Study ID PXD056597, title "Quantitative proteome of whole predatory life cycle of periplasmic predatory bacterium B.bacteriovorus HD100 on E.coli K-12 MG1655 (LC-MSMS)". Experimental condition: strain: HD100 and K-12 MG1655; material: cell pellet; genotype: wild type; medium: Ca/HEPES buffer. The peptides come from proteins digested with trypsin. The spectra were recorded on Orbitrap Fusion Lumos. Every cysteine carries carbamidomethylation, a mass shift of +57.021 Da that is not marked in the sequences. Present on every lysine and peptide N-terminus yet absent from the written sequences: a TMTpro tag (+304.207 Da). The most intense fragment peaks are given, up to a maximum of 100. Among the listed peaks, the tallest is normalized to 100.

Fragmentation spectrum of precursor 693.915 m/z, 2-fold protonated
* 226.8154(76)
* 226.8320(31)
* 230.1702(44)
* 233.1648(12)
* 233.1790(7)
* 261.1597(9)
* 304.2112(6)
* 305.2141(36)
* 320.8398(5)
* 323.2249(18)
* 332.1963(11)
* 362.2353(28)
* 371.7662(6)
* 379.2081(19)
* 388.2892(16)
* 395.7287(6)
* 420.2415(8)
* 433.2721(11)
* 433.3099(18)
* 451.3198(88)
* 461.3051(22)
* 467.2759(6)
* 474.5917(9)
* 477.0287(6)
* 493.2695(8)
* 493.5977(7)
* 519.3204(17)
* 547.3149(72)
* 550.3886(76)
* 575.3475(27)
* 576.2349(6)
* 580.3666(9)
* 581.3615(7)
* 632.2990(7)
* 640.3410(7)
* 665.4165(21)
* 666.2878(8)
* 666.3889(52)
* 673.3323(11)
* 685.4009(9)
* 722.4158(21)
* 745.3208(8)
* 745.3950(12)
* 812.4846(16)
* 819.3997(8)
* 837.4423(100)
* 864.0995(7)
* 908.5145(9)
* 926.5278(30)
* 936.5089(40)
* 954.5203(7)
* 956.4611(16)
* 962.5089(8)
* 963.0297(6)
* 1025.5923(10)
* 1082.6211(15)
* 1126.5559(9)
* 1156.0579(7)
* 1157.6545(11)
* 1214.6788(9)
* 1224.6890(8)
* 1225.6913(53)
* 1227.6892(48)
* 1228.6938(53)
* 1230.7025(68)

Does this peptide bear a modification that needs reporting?
No modification to report.

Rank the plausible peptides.
GVNFDVK (confident)

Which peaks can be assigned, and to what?
305.2141 whole tag; 362.2353 b1; 433.3099 a2; 451.3198 y1; 461.3051 b2; 550.3886 y2; 575.3475 b3; 665.4165 y3; 685.4009 p-17^2+; 722.4158 b4; 812.4846 y4; 837.4423 b5; 908.5145 y5-18; 926.5278 y5; 936.5089 b6; 1025.5923 y6

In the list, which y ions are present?
y1, y2, y3, y4, y5 and y6.

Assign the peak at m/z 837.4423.
m/z 837.4423 represents b5, namely the first 5 residues (GVNFD), charge 1+.

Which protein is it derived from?
ABC-type multidrug transporter with fused ATPase and permease domains (Bd2543, Q6MK68), residues 402 to 408.

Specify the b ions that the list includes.
b1, b2, b3, b4, b5 and b6.